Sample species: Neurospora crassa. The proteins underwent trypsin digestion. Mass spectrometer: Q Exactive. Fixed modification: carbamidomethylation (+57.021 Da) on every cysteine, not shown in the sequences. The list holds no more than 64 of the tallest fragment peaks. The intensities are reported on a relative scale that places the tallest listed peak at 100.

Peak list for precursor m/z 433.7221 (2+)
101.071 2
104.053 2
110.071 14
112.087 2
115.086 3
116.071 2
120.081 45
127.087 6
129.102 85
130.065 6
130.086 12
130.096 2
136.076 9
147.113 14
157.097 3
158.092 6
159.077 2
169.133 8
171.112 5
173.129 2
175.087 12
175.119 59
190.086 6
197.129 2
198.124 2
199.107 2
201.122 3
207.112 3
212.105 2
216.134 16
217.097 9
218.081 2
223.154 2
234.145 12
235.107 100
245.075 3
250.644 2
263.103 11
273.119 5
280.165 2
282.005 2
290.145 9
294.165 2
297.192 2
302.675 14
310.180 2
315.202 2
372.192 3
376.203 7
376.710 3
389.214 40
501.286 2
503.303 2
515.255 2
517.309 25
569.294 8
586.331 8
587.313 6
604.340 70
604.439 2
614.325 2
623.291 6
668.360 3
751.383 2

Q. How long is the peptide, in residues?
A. Length: 7 residues.

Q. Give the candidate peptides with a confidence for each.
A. DFSKVDR
Conf.: high

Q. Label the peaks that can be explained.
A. imm R-NH3 = 112.087, imm F = 120.081, y1-NH3 = 158.092, y1 = 175.119, internal SK-H2O = 198.124, internal SK = 216.134, a2 = 235.107, y4-NH3++ = 250.644, b2 = 263.103, y2-NH3 = 273.119, y2 = 290.145, y5-NH3++ = 294.165, internal SKV-H2O = 297.192, y5++ = 302.675, internal SKV = 315.202, y3-NH3 = 372.192, y6++ = 376.203, y3 = 389.214, y4 = 517.309, y5-H2O = 586.331, y5-NH3 = 587.313, y5 = 604.340